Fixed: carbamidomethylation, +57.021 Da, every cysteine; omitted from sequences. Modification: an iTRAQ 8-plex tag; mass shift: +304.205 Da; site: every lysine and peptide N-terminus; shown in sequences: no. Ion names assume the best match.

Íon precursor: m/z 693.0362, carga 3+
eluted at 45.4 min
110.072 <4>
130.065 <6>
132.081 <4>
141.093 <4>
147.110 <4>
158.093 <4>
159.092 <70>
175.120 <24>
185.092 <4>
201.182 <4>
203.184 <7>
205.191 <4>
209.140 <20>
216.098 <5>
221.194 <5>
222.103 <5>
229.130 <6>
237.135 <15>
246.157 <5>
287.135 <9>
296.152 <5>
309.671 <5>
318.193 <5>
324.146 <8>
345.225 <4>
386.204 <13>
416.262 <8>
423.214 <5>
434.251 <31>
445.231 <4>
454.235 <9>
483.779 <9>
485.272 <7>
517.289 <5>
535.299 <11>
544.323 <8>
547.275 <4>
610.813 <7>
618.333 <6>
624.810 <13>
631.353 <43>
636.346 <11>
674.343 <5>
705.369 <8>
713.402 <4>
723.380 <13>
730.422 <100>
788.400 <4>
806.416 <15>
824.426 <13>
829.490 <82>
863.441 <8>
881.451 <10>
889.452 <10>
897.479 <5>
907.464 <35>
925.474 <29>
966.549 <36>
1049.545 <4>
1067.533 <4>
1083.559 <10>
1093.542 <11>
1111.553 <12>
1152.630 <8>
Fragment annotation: y1+ +R = 175.120, y2+ +A = 246.157, y3+ +V = 345.225, y4+ +A = 416.262, y5+ +Q = 544.323, y6+ +S = 631.353, y7+ +V = 730.422, y8+ +V = 829.490, y9+ +H = 966.549, y9++ = 483.779, y10+ +W = 1152.630, b1+ +E = 434.251, b2+ +T = 535.299, b3+ +T = 636.346, b4+ +S = 723.380, b5+ +T = 824.426, b6+ +T = 925.474, b7+ +W = 1111.553, b8++ +H = 624.810, b9++ +V = 674.343, y1-NH3+ = 158.093, y2-NH3+ = 229.130, y7-NH3+ = 713.402, b2-H2O+ = 517.289, b3-H2O+ = 618.333, b4-H2O+ = 705.369, b5-H2O+ = 806.416, b6-H2O+ = 907.464, b7-H2O+ = 1093.542, a6+ = 897.479, a7+ = 1083.559, internal-HV-CO = 209.140, internal-SQ = 216.098, internal-HV = 237.135, internal-SQA = 287.135, internal-WH-CO = 296.152, internal-WH = 324.146, internal-VSQA = 386.204, internal-WHV = 423.214, imm. H = 110.072, imm. W = 159.092
Call: ETTSTTWHVVSQAVAR, 99%
Calculated monoisotopic mass: 2076.0907 Da | Explained intensity: 85% | Cleavages seen: 15 of 15 | Order taken from the database: none

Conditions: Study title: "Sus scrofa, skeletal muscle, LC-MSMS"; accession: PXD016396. Species sampled: Sus scrofa domesticus. Experimental condition: run type: fraction series; strain: Duroc x Landrace x Large White crossbred; material: longissimus dorsi skeletal muscle; multiplexed diets: control (1.31% lysine), lysine deficiency (0.83% lysine), lysine rescue, pooled reference; fraction: 8. Protein cleavage by trypsin. Tandem mass spectra were obtained on Orbitrap Fusion by means of HCD fragmentation.